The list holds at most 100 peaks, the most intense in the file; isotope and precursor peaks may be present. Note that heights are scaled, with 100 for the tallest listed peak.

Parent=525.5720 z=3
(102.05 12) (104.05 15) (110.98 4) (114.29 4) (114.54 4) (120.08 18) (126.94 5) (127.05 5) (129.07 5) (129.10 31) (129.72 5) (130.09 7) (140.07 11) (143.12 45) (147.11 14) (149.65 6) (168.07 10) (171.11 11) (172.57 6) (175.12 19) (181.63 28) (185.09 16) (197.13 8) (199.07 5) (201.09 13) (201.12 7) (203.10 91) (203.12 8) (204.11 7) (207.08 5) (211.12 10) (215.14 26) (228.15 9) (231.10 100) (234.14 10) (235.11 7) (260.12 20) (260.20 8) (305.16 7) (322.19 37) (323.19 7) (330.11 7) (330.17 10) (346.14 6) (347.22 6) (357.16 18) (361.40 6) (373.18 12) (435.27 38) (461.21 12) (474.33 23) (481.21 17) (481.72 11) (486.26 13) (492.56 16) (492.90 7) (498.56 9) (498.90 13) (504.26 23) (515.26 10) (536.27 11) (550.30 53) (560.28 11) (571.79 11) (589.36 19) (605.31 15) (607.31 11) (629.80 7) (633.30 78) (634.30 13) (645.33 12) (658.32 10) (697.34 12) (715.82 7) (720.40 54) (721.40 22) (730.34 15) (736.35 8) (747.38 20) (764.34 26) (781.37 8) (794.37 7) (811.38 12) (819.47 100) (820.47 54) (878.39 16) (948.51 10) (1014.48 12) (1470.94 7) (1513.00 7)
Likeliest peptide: ARFEEMNM[+15.9949]DLFR
Probability correct: 99%
Precursor mass error: -4.8 ppm
Bonds covered: 9 of 11
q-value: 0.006
Precursor neutral mass: 1573.694 Da
Order taken from the database: A1-R2, F3-E4
Peak annotations: immonium E = 102.05; immonium M = 104.05; immonium F = 120.08; y1 = 175.12; b2-NH3 = 211.12; b2 = 228.15; y2-NH3 = 305.16; y2 = 322.19; a3 = 347.22; y3 = 435.27; b4 = 504.26; y4 = 550.30; a5 = 605.31; b5 = 633.30; b5 13C = 634.30; y5 = 697.34; a6 = 736.35; y6-CH4SO = 747.38; b6 = 764.34; y6 = 811.38; b7 = 878.39

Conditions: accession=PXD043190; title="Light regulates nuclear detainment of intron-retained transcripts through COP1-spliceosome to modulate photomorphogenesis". Sample source (organism): Arabidopsis thaliana. Sample conditions: genotype: DCS2 overexpression (YFP tag); treatment: immunoprecipitation bait DCS2 (YFP tag). Proteins were subjected to digestion with trypsin. Run on Orbitrap Fusion, fragmented with HCD.